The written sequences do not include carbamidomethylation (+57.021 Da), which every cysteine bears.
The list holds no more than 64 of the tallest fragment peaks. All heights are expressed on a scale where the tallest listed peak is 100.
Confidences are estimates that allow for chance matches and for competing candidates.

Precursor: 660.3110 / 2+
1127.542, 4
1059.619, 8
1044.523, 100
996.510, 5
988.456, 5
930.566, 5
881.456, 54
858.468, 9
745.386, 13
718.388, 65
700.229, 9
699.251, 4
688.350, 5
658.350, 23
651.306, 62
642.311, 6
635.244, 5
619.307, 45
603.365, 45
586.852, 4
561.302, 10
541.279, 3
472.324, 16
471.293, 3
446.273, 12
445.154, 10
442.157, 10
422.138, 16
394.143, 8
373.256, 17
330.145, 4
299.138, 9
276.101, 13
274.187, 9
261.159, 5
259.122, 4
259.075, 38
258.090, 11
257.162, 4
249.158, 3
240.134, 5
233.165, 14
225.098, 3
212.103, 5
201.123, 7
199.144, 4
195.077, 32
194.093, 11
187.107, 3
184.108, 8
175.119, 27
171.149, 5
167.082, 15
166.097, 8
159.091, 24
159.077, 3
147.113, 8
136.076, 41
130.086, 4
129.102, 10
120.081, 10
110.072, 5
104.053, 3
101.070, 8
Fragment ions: 101.07: a1, 104.05: imm(M), 136.08: imm(Y), 171.15: internal-VV-CO, 175.12: y1, 199.14: internal-VV, 212.10: b2-CH4SO, 257.16: y2-NH3, 258.09: b2-H2O, 259.08: b2-NH3, 274.19: y2, 276.10: b2, 373.26: y3, 422.14: b3-NH3, 472.32: y4, 603.37: y5, 651.31: prec-H2O^2+, 699.25: b5-H2O, 700.23: b5-NH3, 718.39: y6, 881.46: y7, 1044.52: y8
Candidates:
1. QM[Oxidation]YYDMVVVR - 0.99
Elemental formula: C58H90N14O17S2; Calculated mass: 1318.6050 Da; Explained intensity: 59%; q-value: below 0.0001; Protein match: Pyruvate dehydrogenase E1 component subunit alpha, mitochondrial (SMACR_05316, A0A8S8ZWJ1); Protein positions: 89-98; Precursor neutral mass: 1318.607 Da; Order taken from the database: Q1-M2

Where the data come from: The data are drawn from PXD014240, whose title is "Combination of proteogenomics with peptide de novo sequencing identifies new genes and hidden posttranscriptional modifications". Sampled organism(s): Sordaria macrospora. Recorded for this sample: strain: R19027 (wild type); genotype: wild type; genome: PRJNA391581; material: mycelium; time: 7 days; medium: BMM liquid medium; method: trypsin digestion, pH 8. Proteins were digested with trypsin.